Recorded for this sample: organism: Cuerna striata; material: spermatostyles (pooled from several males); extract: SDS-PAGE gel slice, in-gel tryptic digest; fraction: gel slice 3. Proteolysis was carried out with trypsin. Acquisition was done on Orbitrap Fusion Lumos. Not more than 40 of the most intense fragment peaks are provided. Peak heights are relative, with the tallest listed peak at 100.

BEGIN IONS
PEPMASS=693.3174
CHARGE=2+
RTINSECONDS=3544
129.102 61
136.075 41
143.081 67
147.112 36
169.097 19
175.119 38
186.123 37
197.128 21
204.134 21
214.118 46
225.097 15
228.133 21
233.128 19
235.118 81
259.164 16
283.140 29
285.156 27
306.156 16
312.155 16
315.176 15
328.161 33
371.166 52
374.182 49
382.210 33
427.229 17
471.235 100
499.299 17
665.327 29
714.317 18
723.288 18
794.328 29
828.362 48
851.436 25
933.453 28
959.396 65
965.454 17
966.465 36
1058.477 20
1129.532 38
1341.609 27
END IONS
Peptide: AAANVMNENPHAF - confident
Mods: none; Elemental formula: C59H88N18O19S; Mass error: +0.6 ppm; Explained intensity: 40%; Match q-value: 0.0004; Observed mass: 1384.620 Da; Termini: one end was not made by the enzyme; Order not shown by the fragments: E8-N9, H11-F13
Explained peaks:
b2 143.081
a3 186.123
b3 214.118
int ANV 285.156
int PHA 306.156
b4 328.161
y3 374.182
b5 427.229
y4 471.235
y6 714.317
y7 828.362
y8 959.396
y9 1058.477